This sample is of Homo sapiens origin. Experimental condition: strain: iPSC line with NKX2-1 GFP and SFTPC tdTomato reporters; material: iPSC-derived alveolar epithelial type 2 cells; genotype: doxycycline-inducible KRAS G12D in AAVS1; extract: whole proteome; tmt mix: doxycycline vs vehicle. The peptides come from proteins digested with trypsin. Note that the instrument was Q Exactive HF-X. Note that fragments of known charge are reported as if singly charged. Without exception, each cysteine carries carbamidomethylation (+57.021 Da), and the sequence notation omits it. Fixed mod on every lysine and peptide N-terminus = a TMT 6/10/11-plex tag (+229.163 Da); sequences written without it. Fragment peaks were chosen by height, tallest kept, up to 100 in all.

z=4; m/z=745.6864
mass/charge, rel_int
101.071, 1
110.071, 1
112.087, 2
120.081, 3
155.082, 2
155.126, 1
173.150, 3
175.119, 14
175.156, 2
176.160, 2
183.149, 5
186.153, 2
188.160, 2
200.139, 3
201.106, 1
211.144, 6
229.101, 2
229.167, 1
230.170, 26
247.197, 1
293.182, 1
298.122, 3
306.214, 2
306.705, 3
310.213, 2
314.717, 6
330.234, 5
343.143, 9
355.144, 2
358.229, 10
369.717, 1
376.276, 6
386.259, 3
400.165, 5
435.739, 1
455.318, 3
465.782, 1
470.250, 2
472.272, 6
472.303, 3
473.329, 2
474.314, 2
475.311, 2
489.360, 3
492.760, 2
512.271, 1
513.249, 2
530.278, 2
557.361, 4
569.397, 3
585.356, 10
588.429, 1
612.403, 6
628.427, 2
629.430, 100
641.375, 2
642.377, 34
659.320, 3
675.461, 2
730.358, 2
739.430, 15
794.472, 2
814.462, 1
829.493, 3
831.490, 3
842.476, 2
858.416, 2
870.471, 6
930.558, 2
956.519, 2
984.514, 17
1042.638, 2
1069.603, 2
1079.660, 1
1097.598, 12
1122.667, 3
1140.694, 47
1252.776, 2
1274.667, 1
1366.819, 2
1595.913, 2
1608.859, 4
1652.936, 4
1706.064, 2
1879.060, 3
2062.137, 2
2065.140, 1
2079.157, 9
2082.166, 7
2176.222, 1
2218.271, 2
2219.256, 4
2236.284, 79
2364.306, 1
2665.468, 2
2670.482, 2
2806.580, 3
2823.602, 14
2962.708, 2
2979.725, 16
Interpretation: GNEEAQIFRPLKFNTTSVIK
Match confidence: 0.90
Other candidates: none
Modified residues: only the fixed ones; Molecular formula: C127[13C]12H226N31[15N]3O37; Precursor mass error: +0.1 ppm; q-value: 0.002; Species: Homo sapiens; Observed mass: 2978.716 Da; Residues whose order the peaks leave open: G1-E3, I7-R9, P10-T16
Fragment annotation:
mz,ion
101.07,immonium Q
112.09,immonium R-NH3
120.08,immonium F
230.17,cleaved tag
376.28,y1
489.36,y2
512.27,b3-H2O
513.25,b3-NH3
530.28,b3
588.43,y3
659.32,b4
675.46,y4
730.36,b5
858.42,b6
1274.67,b9
1706.06,y11
2979.73,precursor